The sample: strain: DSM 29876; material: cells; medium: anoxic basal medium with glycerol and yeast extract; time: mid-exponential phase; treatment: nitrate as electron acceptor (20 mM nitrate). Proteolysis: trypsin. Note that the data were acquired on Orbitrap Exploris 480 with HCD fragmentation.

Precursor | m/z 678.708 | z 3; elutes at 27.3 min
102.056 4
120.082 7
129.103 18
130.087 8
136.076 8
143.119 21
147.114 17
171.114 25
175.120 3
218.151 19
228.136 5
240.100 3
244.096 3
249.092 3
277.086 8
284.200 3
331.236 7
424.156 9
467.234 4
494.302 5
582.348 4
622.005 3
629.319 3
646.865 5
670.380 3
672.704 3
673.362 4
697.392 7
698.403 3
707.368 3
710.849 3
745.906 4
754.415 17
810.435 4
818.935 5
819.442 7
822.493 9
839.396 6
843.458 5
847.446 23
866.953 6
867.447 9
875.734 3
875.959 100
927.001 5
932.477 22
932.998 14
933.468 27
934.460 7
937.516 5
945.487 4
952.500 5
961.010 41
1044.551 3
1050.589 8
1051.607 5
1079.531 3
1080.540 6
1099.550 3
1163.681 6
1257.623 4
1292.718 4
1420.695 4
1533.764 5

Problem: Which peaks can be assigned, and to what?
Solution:
mz,ion
147.11,y1
218.15,y2
331.24,y3
494.30,y4
822.49,y7
937.52,y8
1050.59,y9
1163.68,y10
582.35,y10(2+)
1292.72,y11
646.87,y11(2+)
697.39,y12(2+)
754.42,y13(2+)
818.94,y14(2+)
847.45,y15(2+)
875.96,y16(2+)
622.01,y17(3+)
961.01,y18(2+)
171.11,b2
284.20,b3
129.10,y1-H2O
130.09,y1-NH3
745.91,y13-NH3(2+)
810.44,y14-NH3(2+)
866.95,y16-H2O(2+)
867.45,y16-NH3(2+)
952.50,y18-NH3(2+)
143.12,a2
672.70,precursor-H2O(3+)
228.14,int(GLG)
244.10,int(EN)
102.06,immonium E
136.08,immonium Y
819.44,y14(2+) M+1

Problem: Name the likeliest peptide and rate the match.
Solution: LGLGGENTEIIDRTAYLAK
P(correct): 0.99